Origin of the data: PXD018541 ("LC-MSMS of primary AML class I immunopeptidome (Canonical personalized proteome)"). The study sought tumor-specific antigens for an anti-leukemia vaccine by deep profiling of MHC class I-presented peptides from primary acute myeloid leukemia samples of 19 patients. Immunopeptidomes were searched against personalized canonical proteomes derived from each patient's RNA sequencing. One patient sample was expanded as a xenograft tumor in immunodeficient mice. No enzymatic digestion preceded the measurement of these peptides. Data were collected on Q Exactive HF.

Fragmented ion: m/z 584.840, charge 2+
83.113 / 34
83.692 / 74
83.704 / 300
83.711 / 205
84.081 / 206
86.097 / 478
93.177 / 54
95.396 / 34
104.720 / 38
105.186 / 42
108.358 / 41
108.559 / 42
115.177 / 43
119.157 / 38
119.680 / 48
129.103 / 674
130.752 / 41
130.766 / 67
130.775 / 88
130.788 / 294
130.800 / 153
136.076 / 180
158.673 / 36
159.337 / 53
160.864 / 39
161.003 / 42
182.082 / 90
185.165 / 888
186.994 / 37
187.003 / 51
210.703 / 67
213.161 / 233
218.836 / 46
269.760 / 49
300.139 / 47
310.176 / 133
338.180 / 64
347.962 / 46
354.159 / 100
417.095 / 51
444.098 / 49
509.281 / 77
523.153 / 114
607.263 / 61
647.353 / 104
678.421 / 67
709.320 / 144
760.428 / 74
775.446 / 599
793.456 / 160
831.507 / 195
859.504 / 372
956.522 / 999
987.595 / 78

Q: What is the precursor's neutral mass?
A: (m/z − 1.00728) × 2 = 1167.665 Da.

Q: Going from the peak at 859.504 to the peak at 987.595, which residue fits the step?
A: The residue matching the gap of 128.091 is lysine (K), residue mass 128.095.

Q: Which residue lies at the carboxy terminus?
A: Y, that is, tyrosine.

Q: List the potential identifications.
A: VLYDRVLKY 99%

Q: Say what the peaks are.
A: 84.081 is immonium K-NH3 | 86.097 is immonium L/I | 136.076 is immonium Y | 182.082 is y(1) | 185.165 is a(2) | 213.161 is b(2) | 310.176 is y(2) | 647.353 is b(5) | 678.421 is y(5) | 775.446 is y(6)-H2O | 793.456 is y(6) | 831.507 is a(7) | 859.504 is b(7) | 956.522 is y(7) | 987.595 is b(8)